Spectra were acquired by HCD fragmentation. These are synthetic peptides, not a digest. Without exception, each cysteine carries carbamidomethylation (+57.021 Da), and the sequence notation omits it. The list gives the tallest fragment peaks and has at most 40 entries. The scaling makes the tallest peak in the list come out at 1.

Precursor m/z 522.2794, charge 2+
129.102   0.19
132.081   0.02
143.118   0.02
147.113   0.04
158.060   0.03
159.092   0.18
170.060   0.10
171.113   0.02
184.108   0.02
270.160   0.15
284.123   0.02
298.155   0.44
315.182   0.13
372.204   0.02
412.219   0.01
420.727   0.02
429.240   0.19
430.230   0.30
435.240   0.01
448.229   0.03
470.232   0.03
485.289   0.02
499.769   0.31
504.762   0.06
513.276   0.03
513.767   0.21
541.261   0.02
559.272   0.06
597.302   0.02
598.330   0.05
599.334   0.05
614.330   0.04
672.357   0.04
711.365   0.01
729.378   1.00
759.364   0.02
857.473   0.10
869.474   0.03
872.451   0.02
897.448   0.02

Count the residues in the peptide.
9 amino acid residues.

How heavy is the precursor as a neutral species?
First m/z − 1.00728, then × 2: 1042.544 Da.

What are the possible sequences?
WKGIEPGEK
ID confidence: 0.99

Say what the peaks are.
729.378 [y7], 298.155 [b2-NH3], 430.230 [y4], 513.767 [parent-NH3^2], 129.102 [y1-H2O], 429.240 [y8^2], 159.092 [Imm-W], 315.182 [b2], 857.473 [y8], 559.272 [y5], 614.330 [b5], 147.113 [y1], 672.357 [y6], 513.276 [parent-H2O^2], 897.448 [b8], 420.727 [y8-NH3^2], 541.261 [y5-H2O], 171.113 [GI internal], 597.302 [b5-NH3], 372.204 [b3], 485.289 [b4], 143.118 [GI-CO internal], 284.123 [EPG internal], 412.219 [y4-H2O], 711.365 [y7-H2O]

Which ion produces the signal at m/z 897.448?
For m/z 897.448, the assignment is b8: the first 8 residues (WKGIEPGE), charge 1+.

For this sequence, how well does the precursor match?
A theoretical m/z of 522.2796 puts the error at -0.5 ppm.

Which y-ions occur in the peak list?
y1, y4, y5, y6, y7 and y8.

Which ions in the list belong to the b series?
b2, b3, b4, b5 and b8.